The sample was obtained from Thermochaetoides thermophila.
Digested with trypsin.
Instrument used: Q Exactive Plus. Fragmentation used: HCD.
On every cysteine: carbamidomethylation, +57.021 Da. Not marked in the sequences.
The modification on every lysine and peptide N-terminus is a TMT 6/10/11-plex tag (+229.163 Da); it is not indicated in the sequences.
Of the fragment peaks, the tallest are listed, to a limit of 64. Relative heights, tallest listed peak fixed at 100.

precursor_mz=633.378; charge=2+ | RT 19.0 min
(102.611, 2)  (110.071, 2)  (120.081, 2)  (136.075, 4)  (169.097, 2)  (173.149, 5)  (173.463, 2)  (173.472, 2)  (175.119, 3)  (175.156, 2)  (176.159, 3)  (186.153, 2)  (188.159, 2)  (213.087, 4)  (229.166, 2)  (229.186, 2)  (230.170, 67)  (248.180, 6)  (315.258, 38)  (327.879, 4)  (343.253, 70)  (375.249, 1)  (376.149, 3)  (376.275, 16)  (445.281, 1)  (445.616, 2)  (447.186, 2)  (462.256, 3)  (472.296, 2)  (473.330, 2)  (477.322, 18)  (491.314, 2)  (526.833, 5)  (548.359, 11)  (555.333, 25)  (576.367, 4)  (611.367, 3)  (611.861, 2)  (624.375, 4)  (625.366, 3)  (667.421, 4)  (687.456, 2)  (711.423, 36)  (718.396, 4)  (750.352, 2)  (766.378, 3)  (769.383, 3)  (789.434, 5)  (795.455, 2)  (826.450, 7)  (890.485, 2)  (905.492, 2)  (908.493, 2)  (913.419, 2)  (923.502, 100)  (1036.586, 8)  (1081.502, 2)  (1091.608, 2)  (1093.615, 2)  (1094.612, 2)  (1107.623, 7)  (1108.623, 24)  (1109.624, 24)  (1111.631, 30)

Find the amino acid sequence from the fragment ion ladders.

The 2+ precursor at m/z 633.378 corresponds to a neutral mass of 1264.741 Da.

The y-ion series, read from the C-terminus, with a start of 19.018 (water plus a proton):
y1 376.275: +357.257 = K(+229.16)
y2 477.322: +101.047 = T
y3 548.359: +71.037 = A
y4 711.423: +163.064 = Y
y5 826.450: +115.027 = D
y6 923.502: +97.052 = P
End of the y ladder to MH+: 342.25 = L/I with the terminal +229.16

Series: b; read from: N-terminus; start: a proton (1.007):
b1 343.253: +342.246 = L/I with the terminal +229.16
b3 555.333: +212.080 = a mass that would fit D + P
b4 718.396: +163.063 = Y
b5 789.434: +71.038 = A
b6 890.485: +101.051 = T
Whole peptide (MH+, less water) minus the last b ion: 357.25 = K(+229.16)

For the matched peptide, LPDYATK, the calculated mass is 1264.743 Da. The mass differences alone cannot distinguish L from I.

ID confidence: 0.99
Peak annotations: 376.28 -> y1, 477.32 -> y2, 548.36 -> y3, 711.42 -> y4, 826.45 -> y5, 923.50 -> y6, 462.26 -> y6++, 343.25 -> b1, 555.33 -> b3, 718.40 -> b4, 789.43 -> b5, 890.49 -> b6, 905.49 -> y6-H2O, 315.26 -> a1, 624.38 -> p-H2O++, 213.09 -> PD internal, 376.15 -> PDY internal, 447.19 -> PDYA internal, 136.08 -> imm(Y), 230.17 -> intact tag